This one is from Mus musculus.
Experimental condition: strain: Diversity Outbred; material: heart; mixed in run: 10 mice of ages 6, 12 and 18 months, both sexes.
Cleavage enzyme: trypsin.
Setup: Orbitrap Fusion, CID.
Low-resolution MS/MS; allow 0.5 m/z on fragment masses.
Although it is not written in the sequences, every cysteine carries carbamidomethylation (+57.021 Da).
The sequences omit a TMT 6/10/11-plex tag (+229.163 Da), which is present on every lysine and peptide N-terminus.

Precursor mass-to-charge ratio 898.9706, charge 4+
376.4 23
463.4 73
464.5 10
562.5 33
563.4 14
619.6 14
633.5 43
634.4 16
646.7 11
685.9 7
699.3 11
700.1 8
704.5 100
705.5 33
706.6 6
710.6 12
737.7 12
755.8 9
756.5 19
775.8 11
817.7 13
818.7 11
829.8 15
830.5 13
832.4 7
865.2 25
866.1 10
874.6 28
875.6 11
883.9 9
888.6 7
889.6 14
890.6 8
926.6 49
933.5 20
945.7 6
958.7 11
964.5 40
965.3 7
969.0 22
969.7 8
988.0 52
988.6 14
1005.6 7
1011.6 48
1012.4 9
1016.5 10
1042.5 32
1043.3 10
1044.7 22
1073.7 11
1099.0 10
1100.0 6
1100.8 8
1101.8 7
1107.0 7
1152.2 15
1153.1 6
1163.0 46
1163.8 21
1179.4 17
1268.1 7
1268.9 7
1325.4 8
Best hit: unidentified
Precursor neutral mass: 3591.853 Da